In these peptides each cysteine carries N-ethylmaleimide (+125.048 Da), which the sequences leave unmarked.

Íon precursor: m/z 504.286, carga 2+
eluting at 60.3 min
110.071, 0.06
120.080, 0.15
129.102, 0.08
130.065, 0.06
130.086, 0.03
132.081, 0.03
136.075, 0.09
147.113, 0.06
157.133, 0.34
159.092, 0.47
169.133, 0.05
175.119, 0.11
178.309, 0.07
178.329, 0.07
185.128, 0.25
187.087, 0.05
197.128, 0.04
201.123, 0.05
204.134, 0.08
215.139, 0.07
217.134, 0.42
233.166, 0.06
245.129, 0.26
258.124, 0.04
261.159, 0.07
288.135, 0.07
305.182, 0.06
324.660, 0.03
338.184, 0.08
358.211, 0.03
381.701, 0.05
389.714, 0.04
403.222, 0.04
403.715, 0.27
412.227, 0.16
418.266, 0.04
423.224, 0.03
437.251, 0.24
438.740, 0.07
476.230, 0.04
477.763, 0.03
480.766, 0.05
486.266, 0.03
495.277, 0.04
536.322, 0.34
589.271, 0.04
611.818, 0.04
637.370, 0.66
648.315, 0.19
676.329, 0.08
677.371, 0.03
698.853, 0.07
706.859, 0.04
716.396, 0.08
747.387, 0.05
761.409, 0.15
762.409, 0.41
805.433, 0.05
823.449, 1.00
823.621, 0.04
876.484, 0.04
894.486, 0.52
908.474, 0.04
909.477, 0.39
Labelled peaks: 823.449: y6, 637.370: y5, 894.486: y7, 159.092: immonium W, 536.322: y4, 157.133: a2, 403.715: y6-NH3++, 185.128: b2, 437.251: y3, 412.227: y6++, 175.119: y1, 136.075: immonium Y, 338.184: y2, 288.135: internal WT, 438.740: y7-H2O++, 805.433: y6-H2O, 201.123: internal TV, 403.222: y6-H2O++, 258.124: internal AW, 876.484: y7-H2O
Proposed peptide: IAWTVVYR, 99%
Mods: none | Theoretical neutral mass: 1006.5600 Da | Bond coverage: 7 of 7 | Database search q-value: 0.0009 | Residues whose order the peaks leave open: none

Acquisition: Species in the dataset: Yarrowia lipolytica and Rhodotorula toruloides. Sample conditions: strain: IFO0880; material: cells; method: label-free data-dependent acquisition, Orbitrap Fusion Lumos. Digestion of the proteins employed trypsin. The spectra were recorded with HCD fragmentation.